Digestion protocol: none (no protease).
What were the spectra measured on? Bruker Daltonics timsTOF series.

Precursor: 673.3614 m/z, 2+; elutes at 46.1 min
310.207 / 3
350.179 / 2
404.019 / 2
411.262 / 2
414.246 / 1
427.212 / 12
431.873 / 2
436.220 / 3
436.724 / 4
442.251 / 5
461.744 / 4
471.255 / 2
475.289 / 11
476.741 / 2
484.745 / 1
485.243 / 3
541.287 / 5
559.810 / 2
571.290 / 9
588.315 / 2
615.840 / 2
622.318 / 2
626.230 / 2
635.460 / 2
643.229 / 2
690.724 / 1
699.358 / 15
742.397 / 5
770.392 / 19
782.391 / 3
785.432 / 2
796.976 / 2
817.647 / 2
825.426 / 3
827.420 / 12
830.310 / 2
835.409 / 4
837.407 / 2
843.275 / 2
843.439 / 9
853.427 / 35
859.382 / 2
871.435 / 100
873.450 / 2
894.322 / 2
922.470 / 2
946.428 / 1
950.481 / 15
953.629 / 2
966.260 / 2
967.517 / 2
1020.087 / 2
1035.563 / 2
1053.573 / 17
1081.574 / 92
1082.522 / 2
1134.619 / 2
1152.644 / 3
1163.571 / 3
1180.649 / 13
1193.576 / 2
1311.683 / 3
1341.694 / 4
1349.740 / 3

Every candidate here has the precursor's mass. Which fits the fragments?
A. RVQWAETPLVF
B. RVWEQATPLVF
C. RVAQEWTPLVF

B (RVWEQATPLVF). How many b and y ions match? 8 for A, 12 for B and 8 for C.

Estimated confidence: confident, 99%
Interpreted peaks: {"871.435": "b7", "1081.574": "b9", "853.427": "b7-H2O", "770.392": "b6", "1053.573": "a9", "699.358": "b5", "950.481": "b8-H2O", "1180.649": "b10", "427.212": "b7-H2O^2+", "475.289": "y4", "843.439": "a7", "571.290": "b4", "742.397": "a6", "442.251": "b3", "541.287": "b9^2+", "310.207": "internal-PLV", "436.220": "b7^2+", "1152.644": "a10", "350.179": "b5^2+", "411.262": "internal-TPLV", "484.745": "b8^2+"}